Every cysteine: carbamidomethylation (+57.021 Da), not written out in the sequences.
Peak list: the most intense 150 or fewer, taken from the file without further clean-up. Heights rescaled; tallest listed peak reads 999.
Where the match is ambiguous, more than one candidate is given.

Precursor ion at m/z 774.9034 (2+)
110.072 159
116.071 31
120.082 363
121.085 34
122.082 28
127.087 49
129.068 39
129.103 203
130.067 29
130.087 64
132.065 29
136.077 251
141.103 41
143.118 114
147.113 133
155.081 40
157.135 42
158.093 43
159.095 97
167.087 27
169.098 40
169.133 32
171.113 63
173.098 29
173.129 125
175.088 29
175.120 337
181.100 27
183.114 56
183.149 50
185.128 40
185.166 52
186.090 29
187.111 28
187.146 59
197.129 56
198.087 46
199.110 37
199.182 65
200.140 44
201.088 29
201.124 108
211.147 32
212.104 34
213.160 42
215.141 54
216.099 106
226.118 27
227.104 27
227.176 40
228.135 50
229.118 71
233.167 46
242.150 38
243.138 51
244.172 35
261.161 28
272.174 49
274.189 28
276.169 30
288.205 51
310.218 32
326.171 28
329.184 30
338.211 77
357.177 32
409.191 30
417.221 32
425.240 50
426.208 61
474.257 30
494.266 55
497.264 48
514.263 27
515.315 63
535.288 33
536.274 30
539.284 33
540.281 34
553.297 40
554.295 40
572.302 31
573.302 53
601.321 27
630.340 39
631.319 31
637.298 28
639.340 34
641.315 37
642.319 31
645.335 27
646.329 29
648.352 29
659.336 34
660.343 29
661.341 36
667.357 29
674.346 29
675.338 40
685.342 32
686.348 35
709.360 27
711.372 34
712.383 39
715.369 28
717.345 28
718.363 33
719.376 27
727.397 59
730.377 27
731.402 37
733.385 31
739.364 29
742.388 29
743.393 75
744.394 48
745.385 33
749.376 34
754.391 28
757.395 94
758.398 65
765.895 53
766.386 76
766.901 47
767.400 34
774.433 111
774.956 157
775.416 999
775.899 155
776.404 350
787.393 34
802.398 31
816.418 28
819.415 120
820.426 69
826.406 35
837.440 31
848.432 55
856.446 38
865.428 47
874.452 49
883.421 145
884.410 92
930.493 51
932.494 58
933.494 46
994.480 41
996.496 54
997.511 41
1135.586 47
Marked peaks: y1+ at 175.120; immonium Y at 136.077; y8+ at 883.421; y8-CH4SO+ at 819.415; b3+ at 338.211; prec-NH3++ at 766.386; y9-CH4SO+ at 932.494; a2+ at 197.129; y4+ at 494.266; y9+ at 996.496; prec-H2O++ at 765.895; b4+ at 425.240; y9-CH4SO+ isotope at 933.494; y1-NH3+ at 158.093; b5+ at 553.297; y5+ at 641.315; y7+ at 826.406; b5-H2O+ at 535.288; a3+ at 310.218; b8+ at 837.440; y5+ isotope at 642.319; internal ISQ at 329.184; b5-NH3+ at 536.274; y6-CH4SO+ at 648.352; y2+ at 274.189; y13++ at 719.376
Candidate: [Gln->pyro-Glu]-QLISQIGNAM[Oxidation]GYVR
Confidence: firm, 99%
Mods: cyclisation to pyroglutamate on the N-terminus and oxidation on M10 | Formula: C67H109N19O21S | Backbone bonds with an ion: 11 of 13 | Taxon: Homo sapiens | Neutral mass: 1547.792 Da | Order taken from the database: G11-Y12

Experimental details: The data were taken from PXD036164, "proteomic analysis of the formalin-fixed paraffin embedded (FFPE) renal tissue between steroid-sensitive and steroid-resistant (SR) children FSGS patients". Material from Homo sapiens was analysed. Recorded for this sample: material: kidney biopsy, formalin-fixed paraffin-embedded; clinical group: focal segmental glomerulosclerosis (children). The proteins were cleaved with trypsin. Fragmentation by HCD; spectra measured on Q Exactive HF.